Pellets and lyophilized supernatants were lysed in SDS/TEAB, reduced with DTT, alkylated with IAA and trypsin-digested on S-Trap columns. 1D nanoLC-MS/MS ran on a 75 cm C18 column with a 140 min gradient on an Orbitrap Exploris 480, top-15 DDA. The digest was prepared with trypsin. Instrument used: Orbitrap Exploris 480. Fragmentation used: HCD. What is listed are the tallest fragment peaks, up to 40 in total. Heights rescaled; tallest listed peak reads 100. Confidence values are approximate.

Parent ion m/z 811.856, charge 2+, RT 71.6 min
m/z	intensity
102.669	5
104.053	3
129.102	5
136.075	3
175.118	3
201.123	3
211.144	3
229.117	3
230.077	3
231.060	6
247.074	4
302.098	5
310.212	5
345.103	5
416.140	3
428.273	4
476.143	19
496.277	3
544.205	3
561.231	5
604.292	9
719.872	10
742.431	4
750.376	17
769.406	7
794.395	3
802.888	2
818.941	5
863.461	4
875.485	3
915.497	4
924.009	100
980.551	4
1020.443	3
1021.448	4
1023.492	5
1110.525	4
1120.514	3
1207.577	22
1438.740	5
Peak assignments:
1207.577 y10
750.376 y6
604.292 y10^2
231.060 b2
1023.492 y8
302.098 b3
863.461 y7
1110.525 y9
175.118 y1
136.075 imm Y
416.140 b4
Putative IDs:
#1 DDANPSC[Carbamidomethyl]LPYSIDR	99%
Mods: carbamidomethylation on C7 | Chemical formula: C67H103N19O26S | Theoretical neutral mass: 1621.7042 Da | Backbone bonds with an ion: 8 of 13 | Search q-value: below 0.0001 | Order taken from the database: P9-D13
Another precursor seems to contribute: MDNDIPLVVPEVNAADAKDRPR, charge 3, m/z 812.41; its peaks: b2 247.074, y3 428.273, b4 476.143, y6 742.431, y13 1438.740